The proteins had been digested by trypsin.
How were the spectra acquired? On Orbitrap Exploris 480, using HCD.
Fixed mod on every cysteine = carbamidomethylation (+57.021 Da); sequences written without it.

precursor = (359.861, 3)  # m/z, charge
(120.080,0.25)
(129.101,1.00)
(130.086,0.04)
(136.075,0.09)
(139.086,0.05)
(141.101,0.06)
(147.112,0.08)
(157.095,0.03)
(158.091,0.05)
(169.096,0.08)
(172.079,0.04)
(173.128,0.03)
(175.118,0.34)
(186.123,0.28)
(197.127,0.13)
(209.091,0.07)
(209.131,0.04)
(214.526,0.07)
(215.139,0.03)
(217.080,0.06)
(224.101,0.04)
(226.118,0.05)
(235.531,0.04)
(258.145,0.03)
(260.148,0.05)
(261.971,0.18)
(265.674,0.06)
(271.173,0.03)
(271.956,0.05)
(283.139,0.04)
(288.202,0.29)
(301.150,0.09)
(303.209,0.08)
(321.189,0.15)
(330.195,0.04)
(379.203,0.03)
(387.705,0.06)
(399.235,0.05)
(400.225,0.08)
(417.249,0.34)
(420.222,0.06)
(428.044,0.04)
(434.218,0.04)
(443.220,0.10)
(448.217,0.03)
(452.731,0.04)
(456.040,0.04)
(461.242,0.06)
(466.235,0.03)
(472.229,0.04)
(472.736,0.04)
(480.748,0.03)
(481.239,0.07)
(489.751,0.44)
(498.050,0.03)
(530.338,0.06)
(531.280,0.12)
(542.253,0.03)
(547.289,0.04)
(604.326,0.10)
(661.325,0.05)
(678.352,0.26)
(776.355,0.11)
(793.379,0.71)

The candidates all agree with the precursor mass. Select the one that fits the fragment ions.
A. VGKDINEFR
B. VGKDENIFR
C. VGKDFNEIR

Answer: C
Per candidate, the matched b and y ions number 9 for A, 7 for B and 12 for C.

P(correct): 99%
Fragment assignments: 120.080 imm F, 129.101 a2+, 139.086 b2-H2O+, 157.095 b2+, 158.091 y1-NH3+, 175.118 y1+, 186.123 internal GK, 271.173 y2-NH3+, 288.202 y2+, 301.150 internal GKD, 399.235 y3-H2O+, 400.225 b4+, 417.249 y3+, 443.220 b8-H2O++, 448.217 internal GKDF, 452.731 y7-NH3++, 461.242 y7++, 480.748 y8-H2O++, 481.239 y8-NH3++, 489.751 y8++, 531.280 y4+, 547.289 b5+, 661.325 b6+, 678.352 y5+, 776.355 y6-NH3+, 793.379 y6+